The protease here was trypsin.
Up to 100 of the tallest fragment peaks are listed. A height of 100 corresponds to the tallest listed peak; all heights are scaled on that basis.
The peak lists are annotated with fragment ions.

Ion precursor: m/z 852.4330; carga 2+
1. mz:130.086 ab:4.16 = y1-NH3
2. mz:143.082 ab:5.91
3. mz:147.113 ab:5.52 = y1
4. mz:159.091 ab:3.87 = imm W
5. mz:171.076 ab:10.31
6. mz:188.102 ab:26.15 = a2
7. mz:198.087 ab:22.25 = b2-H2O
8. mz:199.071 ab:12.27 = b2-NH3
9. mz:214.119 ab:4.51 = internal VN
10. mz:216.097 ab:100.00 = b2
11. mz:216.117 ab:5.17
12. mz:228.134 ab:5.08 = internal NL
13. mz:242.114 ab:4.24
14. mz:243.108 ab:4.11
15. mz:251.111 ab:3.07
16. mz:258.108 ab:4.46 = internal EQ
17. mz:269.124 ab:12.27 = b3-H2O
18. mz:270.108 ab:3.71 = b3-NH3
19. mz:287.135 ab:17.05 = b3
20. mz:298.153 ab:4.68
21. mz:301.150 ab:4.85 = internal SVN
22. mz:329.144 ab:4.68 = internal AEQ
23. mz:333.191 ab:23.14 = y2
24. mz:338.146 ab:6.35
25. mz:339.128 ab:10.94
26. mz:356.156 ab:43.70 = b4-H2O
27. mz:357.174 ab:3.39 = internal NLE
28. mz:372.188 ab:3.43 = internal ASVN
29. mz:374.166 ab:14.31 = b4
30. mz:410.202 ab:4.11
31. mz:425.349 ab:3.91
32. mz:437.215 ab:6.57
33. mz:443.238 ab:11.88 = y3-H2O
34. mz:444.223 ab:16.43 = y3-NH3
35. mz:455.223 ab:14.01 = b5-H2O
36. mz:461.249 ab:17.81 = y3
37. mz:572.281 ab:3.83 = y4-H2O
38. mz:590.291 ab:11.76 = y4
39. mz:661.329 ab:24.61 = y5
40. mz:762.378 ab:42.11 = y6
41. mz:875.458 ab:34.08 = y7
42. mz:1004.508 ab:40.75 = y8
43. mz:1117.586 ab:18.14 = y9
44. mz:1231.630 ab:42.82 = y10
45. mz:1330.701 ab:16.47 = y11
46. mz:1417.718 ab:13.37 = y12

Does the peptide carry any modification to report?
No modification to report.

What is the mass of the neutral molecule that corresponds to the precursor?
Result 1702.851 Da; calc: (m/z − 1.00728) × 2.

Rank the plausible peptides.
1. NTASVNLELTAEQWK	99%

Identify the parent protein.
Kinesin heavy chain isoform 5A (KIF5A, Q12840), residues 329 to 343.

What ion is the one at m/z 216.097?
You are looking at b2 at m/z 216.097, which corresponds to the first 2 residues (NT), charge 1+.

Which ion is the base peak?
m/z 216.097 is due to b2, that is, the first 2 residues (NT), charge 1+.